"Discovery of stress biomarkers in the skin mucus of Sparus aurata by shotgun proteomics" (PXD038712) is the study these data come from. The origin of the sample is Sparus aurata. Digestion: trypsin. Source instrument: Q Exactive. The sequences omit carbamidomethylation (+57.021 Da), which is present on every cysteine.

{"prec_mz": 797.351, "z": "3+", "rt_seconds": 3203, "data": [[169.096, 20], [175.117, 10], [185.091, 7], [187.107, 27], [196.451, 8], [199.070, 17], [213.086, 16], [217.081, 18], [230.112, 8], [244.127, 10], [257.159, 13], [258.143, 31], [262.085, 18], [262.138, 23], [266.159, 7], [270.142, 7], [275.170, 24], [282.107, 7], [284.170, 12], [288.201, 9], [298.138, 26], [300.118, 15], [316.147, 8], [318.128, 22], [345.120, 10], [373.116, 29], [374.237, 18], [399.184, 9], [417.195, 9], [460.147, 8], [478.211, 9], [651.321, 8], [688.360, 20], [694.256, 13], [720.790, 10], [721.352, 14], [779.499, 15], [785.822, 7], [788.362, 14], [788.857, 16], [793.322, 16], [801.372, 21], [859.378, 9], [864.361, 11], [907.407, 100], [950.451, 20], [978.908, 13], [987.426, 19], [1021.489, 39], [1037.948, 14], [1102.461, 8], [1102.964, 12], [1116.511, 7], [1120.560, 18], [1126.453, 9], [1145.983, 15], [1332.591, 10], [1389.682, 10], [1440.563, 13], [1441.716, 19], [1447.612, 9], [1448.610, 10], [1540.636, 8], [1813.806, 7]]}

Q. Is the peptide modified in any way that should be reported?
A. Negative.

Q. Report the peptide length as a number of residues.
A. It has 21 residues.

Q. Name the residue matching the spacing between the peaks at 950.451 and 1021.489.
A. The match is alanine (A): gap 71.038, residue mass 71.037.

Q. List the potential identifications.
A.
- VSETCPDCPSHVAFDNAEVQK	99%

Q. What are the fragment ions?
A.
* 907.407 = y16++
* 1021.489 = y9
* 258.143 = y2-NH3
* 373.116 = internal-CPD
* 187.107 = b2
* 298.138 = b3-H2O
* 275.170 = y2
* 318.128 = internal-SET
* 801.372 = y14++
* 688.360 = y6
* 950.451 = y8
* 169.096 = b2-H2O
* 1441.716 = y13
* 987.426 = y17++
* 217.081 = internal-SE
* 374.237 = y3
* 1120.560 = y10
* 262.085 = internal-TC
* 199.070 = internal-SE-H2O
* 213.086 = internal-PD
* 1145.983 = y20++
* 300.118 = internal-SET-H2O
* 1037.948 = y18++
* 721.352 = y13++
* 257.159 = y2-H2O
* 1440.563 = b13
* 694.256 = internal-PDCPSH
* 978.908 = y17-NH3++
* 1102.964 = y19++ isotope
* 720.790 = b13++
* 345.120 = internal-CPS
* 417.195 = b4
* 399.184 = b4-H2O
* 1102.461 = y19++
* 316.147 = b3
* 460.147 = internal-DCPS
* 185.091 = internal-PS
* 1813.806 = y16

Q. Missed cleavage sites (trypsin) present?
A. Zero missed sites.

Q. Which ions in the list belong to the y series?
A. y2, y3, y6, y8, y9, y10, y13, y14, y16, y17, y18, y19 and y20.

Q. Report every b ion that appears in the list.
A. b2, b3, b4 and b13.